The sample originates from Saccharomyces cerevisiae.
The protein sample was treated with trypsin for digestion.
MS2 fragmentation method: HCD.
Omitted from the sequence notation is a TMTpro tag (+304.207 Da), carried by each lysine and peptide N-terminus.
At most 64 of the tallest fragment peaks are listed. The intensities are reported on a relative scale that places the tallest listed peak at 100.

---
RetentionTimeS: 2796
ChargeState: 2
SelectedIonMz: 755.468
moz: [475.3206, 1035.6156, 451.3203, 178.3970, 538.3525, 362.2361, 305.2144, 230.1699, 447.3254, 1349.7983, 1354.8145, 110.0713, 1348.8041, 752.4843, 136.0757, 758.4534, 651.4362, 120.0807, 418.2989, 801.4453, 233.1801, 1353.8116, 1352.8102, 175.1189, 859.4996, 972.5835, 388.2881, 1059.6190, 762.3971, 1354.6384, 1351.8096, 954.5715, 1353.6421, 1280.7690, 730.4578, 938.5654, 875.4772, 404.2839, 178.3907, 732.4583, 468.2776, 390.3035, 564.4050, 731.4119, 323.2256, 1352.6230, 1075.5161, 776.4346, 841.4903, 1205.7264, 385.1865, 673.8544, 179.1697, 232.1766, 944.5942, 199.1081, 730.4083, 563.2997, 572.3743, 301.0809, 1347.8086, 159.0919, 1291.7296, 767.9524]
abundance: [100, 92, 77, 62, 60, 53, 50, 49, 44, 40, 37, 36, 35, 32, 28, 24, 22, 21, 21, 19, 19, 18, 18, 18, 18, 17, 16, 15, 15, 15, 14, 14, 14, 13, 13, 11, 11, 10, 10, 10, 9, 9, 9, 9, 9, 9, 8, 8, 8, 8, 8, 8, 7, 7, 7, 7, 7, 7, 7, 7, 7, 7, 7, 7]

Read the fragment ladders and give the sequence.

The 2+ precursor ion, m/z 755.468, has neutral mass 1508.921 Da.

From a start of water plus a proton (19.018), the y ions read from the C-terminal end:
y1 451.3203: +432.3025 = K(+304.21)
y2 538.3525: +87.0322 = S
y3 651.4362: +113.0837 = L/I
y4 752.4843: +101.0481 = T
y5 938.5654: +186.0811 = W
y6 1035.6156: +97.0502 = P
What remains between the final y ion and the whole peptide (MH+)? 474.31 = a mass that would fit A + V, or G + L/I, after taking off the terminal +304.21

Start at 1.007 (a proton) and follow the b series from the N-terminus:
b1 362.2361: +361.2288 = G with the terminal +304.21
b2 475.3206: +113.0845 = L/I
b3 572.3743: +97.0537 = P
b4 758.4534: +186.0791 = W
b5 859.4996: +101.0462 = T
b6 972.5835: +113.0839 = L/I
b7 1059.6190: +87.0355 = S
Gap between the last b ion and the whole peptide (MH+, less water): 432.30 = K(+304.21)

We match the spectrum to GLPWTISK, calculated mass 1508.921 Da. The masses do not tell L from I, so that choice is not read from the ladders.

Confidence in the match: 0.99
Peak identities:
m/z 475.3206: b2
m/z 1035.6156: y6
m/z 451.3203: y1
m/z 538.3525: y2
m/z 362.2361: b1
m/z 305.2144: tag ion
m/z 447.3254: a2
m/z 752.4843: y4
m/z 758.4534: b4
m/z 651.4362: y3
m/z 859.4996: b5
m/z 972.5835: b6
m/z 1059.6190: b7
m/z 954.5715: b6-H2O
m/z 730.4578: a4
m/z 938.5654: y5
m/z 841.4903: b5-H2O
m/z 385.1865: int PWT
m/z 944.5942: a6
m/z 572.3743: b3
m/z 159.0919: imm W